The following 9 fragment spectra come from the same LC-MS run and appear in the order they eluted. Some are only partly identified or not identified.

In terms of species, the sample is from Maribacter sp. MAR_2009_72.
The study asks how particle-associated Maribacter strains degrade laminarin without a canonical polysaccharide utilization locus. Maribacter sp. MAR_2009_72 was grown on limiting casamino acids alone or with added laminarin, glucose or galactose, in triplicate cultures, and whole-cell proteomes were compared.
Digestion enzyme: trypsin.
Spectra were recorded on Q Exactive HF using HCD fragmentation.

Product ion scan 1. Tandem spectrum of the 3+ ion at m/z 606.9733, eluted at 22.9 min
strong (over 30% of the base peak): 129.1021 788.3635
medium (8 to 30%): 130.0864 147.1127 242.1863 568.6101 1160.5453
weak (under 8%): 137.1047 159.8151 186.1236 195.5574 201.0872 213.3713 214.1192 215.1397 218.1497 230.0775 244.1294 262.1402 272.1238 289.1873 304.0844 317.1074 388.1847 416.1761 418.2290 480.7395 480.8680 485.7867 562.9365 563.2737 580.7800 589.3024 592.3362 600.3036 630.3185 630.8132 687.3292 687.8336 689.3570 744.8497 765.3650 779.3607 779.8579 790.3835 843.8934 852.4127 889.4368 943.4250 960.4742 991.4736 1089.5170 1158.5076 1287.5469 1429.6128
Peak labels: y1 at 147.1127, y2 at 218.1497, y3 at 289.1873, y4 at 418.2290, y6 at 689.3570, y8 at 889.4368, y9 at 960.4742, y9^2 at 480.7395, y10 at 1089.5170, y11 at 1160.5453, y11^2 at 580.7800, y12^2 at 630.3185, y13^2 at 687.3292, y14^2 at 744.8497, y15^2 at 788.3635, y16^2 at 852.4127, y16^3 at 568.6101, b2 at 242.1863, y1-H2O at 129.1021, y1-NH3 at 130.0864, y15-H2O^2 at 779.3607, y15-NH3^2 at 779.8579, y16-NH3^2 at 843.8934, prec-H2O^3 at 600.3036, internal NV-CO at 186.1236, internal AE at 201.0872, internal NV at 214.1192, internal DN at 230.0775, internal AEA at 272.1238, internal SDN at 317.1074, internal SDNV at 416.1761, y13^2+i at 687.8336
Candidates, best first:
#1 IKSDNVAEAAERDEAAK isolated at M+2: secure, 99%
Bonds covered: 14 of 16

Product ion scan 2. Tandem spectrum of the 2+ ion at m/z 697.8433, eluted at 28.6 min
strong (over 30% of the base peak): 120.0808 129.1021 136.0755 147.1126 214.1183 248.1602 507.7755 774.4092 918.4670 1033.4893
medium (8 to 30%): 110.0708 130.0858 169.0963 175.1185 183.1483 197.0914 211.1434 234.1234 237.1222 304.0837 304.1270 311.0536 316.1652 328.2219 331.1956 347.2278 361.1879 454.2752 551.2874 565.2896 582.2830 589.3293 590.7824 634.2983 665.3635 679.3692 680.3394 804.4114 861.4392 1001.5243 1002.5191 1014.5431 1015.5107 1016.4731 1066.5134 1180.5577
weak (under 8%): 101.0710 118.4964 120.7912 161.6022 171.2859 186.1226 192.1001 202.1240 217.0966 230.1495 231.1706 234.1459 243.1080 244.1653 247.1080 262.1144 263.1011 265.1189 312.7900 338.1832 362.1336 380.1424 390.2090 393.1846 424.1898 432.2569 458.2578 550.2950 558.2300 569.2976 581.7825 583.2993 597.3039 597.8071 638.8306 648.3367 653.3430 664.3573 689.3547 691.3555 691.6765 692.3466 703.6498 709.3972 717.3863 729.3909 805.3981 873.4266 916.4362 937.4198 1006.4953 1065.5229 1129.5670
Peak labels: y1 at 147.1126, y2 at 248.1602, y3 at 347.2278, y5 at 589.3293, y6 at 717.3863, y7 at 774.4092, y8 at 861.4392, y9 at 918.4670, y10 at 1033.4893, y11 at 1180.5577, y11^2 at 590.7824, b2 at 214.1183, b3 at 361.1879, y1-H2O at 129.1021, y1-NH3 at 130.0858, y2-H2O at 230.1495, y4-NH3 at 458.2578, y11-H2O^2 at 581.7825, b2-NH3 at 197.0914, a2 at 186.1226, internal QN at 243.1080, internal FN(+0.98) at 263.1011, imm. Q at 101.0710, imm. F at 120.0808, y11-H2O^2+i at 582.2830
Candidates, best first:
#1 VNFN(+0.98)GSGQNQVTK isolated at M+1: probable, 90%
Bonds covered: 10 of 12

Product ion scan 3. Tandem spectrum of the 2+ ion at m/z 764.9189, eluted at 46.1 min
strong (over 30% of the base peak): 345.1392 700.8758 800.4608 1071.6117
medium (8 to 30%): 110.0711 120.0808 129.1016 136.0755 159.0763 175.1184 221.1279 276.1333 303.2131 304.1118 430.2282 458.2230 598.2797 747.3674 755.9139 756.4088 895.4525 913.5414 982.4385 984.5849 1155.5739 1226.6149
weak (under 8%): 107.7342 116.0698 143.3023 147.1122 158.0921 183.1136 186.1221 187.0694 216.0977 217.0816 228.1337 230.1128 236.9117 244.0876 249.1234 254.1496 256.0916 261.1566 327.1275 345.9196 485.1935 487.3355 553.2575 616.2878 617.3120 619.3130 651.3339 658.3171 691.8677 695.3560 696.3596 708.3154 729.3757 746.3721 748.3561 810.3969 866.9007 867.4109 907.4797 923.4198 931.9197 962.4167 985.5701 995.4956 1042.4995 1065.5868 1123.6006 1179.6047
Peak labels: y1 at 175.1184, y2 at 303.2131, y4 at 487.3355, y7 at 800.4608, y8 at 913.5414, y9 at 984.5849, y10 at 1071.6117, b2 at 159.0763, b3 at 230.1128, b4 at 345.1392, b5 at 458.2230, b7 at 616.2878, b8 at 729.3757, b11 at 1042.4995, b13 at 1226.6149, y1-NH3 at 158.0921, b4-H2O at 327.1275, b7-H2O at 598.2797, a5 at 430.2282, prec-H2O^2 at 755.9139, prec-NH3^2 at 756.4088, internal AD at 187.0694, internal TD at 217.0816
Candidates, best first:
#1 TGADISAIPTDAIKR: secure, 99%
Bonds covered: 10 of 14
Cleavage: one end was not made by the enzyme

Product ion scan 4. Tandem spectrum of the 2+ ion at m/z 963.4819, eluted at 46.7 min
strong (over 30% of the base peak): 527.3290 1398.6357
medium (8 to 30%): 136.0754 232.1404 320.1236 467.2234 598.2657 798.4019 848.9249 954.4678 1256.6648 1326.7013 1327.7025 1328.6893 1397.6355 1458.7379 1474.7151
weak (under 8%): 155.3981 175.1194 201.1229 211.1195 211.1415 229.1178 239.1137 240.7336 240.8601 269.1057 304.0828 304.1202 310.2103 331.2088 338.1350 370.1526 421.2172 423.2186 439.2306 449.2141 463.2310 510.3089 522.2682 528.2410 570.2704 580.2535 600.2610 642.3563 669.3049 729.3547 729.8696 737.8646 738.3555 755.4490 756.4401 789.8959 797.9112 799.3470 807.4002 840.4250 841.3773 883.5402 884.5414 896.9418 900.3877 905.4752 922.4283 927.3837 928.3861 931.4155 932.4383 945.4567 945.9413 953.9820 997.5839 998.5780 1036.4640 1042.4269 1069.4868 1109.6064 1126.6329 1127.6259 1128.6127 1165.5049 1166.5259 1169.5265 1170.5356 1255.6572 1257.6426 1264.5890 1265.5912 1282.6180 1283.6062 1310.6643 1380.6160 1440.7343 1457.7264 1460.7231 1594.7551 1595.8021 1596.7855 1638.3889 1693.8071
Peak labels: y1 at 175.1194, y2 at 232.1404, y3 at 331.2088, y5 at 527.3290, y6 at 642.3563, y7 at 755.4490, y8 at 883.5402, y9 at 998.5780, y10 at 1127.6259, y11 at 1256.6648, y12 at 1327.7025, y13 at 1458.7379, y13^2 at 729.8696, y14 at 1595.8021, y14^2 at 798.4019, y15^2 at 848.9249, y16^2 at 905.4752, b2 at 229.1178, b4 at 467.2234, b5 at 598.2657, b6 at 669.3049, b8 at 927.3837, b9 at 1042.4269, b10 at 1170.5356, b11 at 1283.6062, b12 at 1398.6357, b14 at 1594.7551, b15 at 1693.8071, y5-NH3 at 510.3089, y10-H2O at 1109.6064, y12-NH3 at 1310.6643, y13-H2O at 1440.7343, y14-NH3^2 at 789.8959, y15-NH3^2 at 840.4250, y16-NH3^2 at 896.9418, b4-H2O at 449.2141, b5-H2O at 580.2535, b11-H2O at 1265.5912, b12-H2O at 1380.6160, a2 at 201.1229, a4 at 439.2306, a5 at 570.2704, prec-H2O^2 at 953.9820, prec-NH3^2 at 954.4678, internal TH-CO at 211.1195, internal TH at 239.1137, internal HM at 269.1057, y8+i at 884.5414, b8+i at 928.3861
Candidates, best first:
#1 DLTHMAEEN(+0.98)KLDPVVGR isolated at M+1: probable, 90%
Bonds covered: 15 of 16

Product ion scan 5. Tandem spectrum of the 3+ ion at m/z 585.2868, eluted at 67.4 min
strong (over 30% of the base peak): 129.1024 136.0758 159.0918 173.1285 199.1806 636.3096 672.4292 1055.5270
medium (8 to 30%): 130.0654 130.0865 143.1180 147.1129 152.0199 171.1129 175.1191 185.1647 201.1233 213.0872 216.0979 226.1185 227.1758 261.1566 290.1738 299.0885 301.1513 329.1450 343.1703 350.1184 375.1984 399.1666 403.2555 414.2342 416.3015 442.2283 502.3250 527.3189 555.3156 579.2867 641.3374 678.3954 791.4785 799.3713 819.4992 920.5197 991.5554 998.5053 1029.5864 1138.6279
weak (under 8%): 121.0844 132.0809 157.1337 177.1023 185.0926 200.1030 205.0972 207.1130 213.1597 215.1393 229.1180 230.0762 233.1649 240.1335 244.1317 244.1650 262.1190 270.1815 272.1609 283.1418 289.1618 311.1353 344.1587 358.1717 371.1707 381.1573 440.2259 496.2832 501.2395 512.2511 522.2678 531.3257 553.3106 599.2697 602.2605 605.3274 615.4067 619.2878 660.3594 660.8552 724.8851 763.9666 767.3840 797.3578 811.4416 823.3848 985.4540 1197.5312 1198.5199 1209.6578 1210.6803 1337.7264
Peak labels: y1 at 147.1129, y2 at 261.1566, y3 at 375.1984, y4 at 522.2678, y5 at 579.2867, y6 at 636.3096, y7 at 799.3713, y8 at 985.4540, y10 at 1197.5312, y10^2 at 599.2697, b2 at 227.1758, b6 at 555.3156, y1-H2O at 129.1024, y1-NH3 at 130.0865, y2-NH3 at 244.1317, y3-NH3 at 358.1717, y6-NH3 at 619.2878, a2 at 199.1806, a6 at 527.3189, internal GDG at 230.0762, internal GGF at 262.1190, internal GDGV at 329.1450, internal PDW at 399.1666, imm. Y at 136.0758, imm. W at 159.0918
Candidates, best first:
#1 IIGDGVPDWYGGFNNK isolated at M+2: secure, 99%
Bonds covered: 10 of 15

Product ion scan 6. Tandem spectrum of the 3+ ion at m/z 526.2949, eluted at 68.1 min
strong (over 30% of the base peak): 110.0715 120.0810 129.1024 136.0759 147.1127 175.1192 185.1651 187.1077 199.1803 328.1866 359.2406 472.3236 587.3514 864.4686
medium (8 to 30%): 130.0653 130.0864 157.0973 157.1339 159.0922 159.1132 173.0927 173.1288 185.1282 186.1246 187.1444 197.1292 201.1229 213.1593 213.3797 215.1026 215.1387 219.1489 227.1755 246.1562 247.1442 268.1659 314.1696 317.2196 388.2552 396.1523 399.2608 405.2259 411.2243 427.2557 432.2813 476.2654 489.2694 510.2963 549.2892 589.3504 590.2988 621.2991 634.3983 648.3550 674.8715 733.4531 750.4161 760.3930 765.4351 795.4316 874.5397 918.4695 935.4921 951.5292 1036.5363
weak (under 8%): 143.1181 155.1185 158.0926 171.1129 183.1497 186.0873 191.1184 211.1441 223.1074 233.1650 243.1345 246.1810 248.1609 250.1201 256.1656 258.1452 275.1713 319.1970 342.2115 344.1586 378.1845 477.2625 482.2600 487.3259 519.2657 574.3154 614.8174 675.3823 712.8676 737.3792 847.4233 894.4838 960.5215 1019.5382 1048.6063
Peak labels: y1 at 175.1192, y2 at 246.1562, y3 at 359.2406, y4 at 472.3236, y5 at 587.3514, y6 at 750.4161, y8 at 935.4921, y9 at 1036.5363, b2 at 213.1593, b3 at 328.1866, b4 at 427.2557, y1-NH3 at 158.0926, y3-NH3 at 342.2115, y7-NH3 at 847.4233, y8-NH3 at 918.4695, a2 at 185.1651, a4 at 399.2608, internal VDV at 314.1696, imm. Y at 136.0759
Candidates, best first:
#1 IVDVLTANYDIIAR isolated at M+1: secure, 99%
Bonds covered: 11 of 13

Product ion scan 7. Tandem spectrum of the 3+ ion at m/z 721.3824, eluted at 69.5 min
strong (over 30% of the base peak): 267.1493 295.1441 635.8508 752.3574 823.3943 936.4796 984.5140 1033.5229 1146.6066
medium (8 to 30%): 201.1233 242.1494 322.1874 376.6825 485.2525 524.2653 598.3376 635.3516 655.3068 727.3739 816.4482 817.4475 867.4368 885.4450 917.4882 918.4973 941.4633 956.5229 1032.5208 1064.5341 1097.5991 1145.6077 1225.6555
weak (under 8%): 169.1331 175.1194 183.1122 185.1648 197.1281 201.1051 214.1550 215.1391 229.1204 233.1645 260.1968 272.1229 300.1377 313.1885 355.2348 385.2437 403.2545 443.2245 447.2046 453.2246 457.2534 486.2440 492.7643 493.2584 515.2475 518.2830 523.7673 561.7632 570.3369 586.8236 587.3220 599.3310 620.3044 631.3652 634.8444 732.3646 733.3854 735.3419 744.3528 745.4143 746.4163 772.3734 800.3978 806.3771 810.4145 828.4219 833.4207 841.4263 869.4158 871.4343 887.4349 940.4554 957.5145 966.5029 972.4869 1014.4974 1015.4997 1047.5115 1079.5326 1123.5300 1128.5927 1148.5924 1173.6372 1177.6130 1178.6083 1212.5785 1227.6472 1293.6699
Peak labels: y1 at 175.1194, y3 at 453.2246, y4 at 524.2653, y5 at 655.3068, y6 at 752.3574, y6^2 at 376.6825, y7 at 823.3943, y8 at 936.4796, y9 at 1064.5341, y10 at 1177.6130, b3 at 322.1874, b4 at 485.2525, b5 at 598.3376, b6 at 727.3739, b7 at 828.4219, b8 at 885.4450, b8^2 at 443.2245, b9 at 984.5140, b9^2 at 492.7643, b10 at 1097.5991, b11 at 1225.6555, y6-NH3 at 735.3419, y7-NH3 at 806.3771, y9-NH3 at 1047.5115, b7-H2O at 810.4145, b8-H2O at 867.4368, b9-H2O at 966.5029, b14-NH3^2 at 745.4143, a4 at 457.2534, a5 at 570.3369, a9 at 956.5229, internal IQ-CO at 214.1550, internal IQ at 242.1494, internal APM at 300.1377, internal QIA at 313.1885, internal IQI at 355.2348, internal PMAF at 447.2046, y10+i at 1178.6083
Candidates, best first:
#1 LAHYIETGVIQIAPMAFMR isolated at M+1: secure, 99%
Bonds covered: 15 of 18

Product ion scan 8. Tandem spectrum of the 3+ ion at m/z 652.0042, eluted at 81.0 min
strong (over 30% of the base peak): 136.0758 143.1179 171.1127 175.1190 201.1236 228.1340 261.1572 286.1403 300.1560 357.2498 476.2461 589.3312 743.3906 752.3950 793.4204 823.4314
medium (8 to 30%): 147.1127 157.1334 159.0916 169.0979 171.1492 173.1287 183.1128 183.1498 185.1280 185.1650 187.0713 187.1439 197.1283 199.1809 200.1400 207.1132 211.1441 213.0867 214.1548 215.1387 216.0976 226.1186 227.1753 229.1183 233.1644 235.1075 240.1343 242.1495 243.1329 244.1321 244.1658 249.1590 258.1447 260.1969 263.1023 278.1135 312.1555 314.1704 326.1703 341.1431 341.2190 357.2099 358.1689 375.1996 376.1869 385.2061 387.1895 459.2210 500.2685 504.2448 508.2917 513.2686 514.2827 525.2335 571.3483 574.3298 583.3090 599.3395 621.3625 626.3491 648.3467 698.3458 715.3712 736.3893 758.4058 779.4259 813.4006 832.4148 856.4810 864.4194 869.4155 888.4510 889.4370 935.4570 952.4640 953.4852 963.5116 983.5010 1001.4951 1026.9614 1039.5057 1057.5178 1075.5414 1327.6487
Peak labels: y1 at 147.1127, y2 at 261.1572, y3 at 375.1996, y4 at 476.2461, y5 at 589.3312, y6 at 752.3950, y7 at 823.4314, y8 at 952.4640, y11 at 1327.6487, b3 at 286.1403, b4 at 385.2061, b5 at 513.2686, b6 at 626.3491, b8 at 888.4510, y2-NH3 at 244.1321, y3-NH3 at 358.1689, y4-NH3 at 459.2210, y8-NH3 at 935.4570, a3 at 258.1447, internal IEA at 314.1704, internal IVQ at 341.2190, internal IFD at 376.1869, internal QIFD at 504.2448, imm. Y at 136.0758
Candidates, best first:
#1 GDIVQIFDIEAYITNNK isolated at M+1: secure, 98%
Bonds covered: 13 of 16

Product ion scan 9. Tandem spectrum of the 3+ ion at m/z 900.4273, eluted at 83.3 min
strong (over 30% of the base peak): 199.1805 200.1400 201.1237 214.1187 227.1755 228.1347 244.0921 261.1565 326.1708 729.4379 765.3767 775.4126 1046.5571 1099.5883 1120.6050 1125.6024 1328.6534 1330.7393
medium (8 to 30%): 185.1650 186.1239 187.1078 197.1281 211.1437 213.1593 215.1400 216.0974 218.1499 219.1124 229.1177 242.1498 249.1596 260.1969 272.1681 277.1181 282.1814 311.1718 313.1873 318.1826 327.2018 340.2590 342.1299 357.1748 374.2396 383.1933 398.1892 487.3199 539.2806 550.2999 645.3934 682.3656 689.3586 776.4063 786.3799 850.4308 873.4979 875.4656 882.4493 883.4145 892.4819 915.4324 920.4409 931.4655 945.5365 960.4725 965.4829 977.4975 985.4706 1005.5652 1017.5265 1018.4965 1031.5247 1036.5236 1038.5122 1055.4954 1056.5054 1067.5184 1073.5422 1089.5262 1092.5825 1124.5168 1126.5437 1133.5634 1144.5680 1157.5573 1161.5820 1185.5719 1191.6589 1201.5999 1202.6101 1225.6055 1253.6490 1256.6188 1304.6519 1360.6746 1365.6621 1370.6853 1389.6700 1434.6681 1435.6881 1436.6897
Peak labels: y4 at 539.2806, y6 at 765.3767, y6^2 at 383.1933, y8 at 965.4829, y9 at 1036.5236, y11 at 1328.6534, b2 at 244.0921, b3 at 357.1748, a2 at 216.0974
Candidates, best first:
#1 NEISVNTSYFTNEYASLPEYQTK isolated at M+1: uncertain, 50%